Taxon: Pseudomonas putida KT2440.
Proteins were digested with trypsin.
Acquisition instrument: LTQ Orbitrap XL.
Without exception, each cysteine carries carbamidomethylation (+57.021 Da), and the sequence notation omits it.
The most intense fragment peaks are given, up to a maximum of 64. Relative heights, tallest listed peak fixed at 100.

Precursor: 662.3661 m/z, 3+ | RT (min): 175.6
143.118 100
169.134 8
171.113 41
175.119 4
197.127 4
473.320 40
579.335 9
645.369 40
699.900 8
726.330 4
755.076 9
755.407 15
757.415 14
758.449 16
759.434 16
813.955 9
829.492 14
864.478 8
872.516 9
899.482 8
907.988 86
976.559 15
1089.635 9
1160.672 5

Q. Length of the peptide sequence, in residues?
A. 19 amino acid residues.

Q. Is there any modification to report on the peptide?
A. No, none to report.

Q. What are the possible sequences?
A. AVSTLDTHALFALGDLRGK
Confidence: confident

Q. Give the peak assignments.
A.
473.320	y(4)
645.369	y(6)
758.449	y(7)
829.492	y(8)
976.559	y(9)
1089.635	y(10)
1160.672	y(11)
699.900	y(13)(2+)
757.415	y(14)(2+)
813.955	y(15)(2+)
864.478	y(16)(2+)
907.988	y(17)(2+)
171.113	b(2)
899.482	y(17)-NH3(2+)
143.118	a(2)

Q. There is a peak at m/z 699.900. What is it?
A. Assignment for m/z 699.900: y(13)(2+), i.e. the last 13 residues (THALFALGDLRGK), charge 2+.

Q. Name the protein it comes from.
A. Uncharacterized protein (PP_2223, Q88KR7), residues 22 to 40.